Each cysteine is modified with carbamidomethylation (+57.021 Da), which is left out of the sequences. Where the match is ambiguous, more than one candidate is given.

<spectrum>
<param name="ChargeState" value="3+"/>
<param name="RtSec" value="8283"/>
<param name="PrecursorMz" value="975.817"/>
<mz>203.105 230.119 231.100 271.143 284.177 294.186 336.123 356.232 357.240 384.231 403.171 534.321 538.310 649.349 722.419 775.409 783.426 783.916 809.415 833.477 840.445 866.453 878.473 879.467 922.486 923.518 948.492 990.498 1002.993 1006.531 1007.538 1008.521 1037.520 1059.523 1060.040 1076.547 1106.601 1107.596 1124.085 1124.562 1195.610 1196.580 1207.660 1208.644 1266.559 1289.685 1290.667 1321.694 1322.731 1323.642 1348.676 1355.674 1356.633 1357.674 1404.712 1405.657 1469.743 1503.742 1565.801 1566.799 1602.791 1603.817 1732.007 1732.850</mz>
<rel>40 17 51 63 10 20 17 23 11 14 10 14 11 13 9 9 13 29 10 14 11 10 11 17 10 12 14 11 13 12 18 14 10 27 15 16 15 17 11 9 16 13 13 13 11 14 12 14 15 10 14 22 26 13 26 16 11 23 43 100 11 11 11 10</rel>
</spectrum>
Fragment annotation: 203.105 is a2, 231.100 is b2, 284.177 is y2, 336.123 is int. YGD, 403.171 is int. ELC, 534.321 is y4, 649.349 is y5, 833.477 is y7, 866.453 is y15^2, 948.492 is y8, 1002.993 is y17^2, 1059.523 is y18^2, 1076.547 is y9, 1124.085 is y19^2, 1289.685 is y11, 1404.712 is y12, 1503.742 is y13
Top candidate: TEYGDLELCIEVVDNVQDAIDHIHK
How sure: very strong, 99%
Formula: C126H197N33O45S
Intensity explained: 28%
Cleavages seen: 14 of 24
Measured neutral mass: 2924.429 Da

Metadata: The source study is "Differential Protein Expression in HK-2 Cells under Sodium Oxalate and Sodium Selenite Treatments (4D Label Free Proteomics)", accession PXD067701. Sample origin: Homo sapiens. Sample conditions: strain: HK-2; material: cells; treatment: sodium oxalate. Proteins were proteolysed with trypsin. Spectra were recorded on Q Exactive using HCD fragmentation.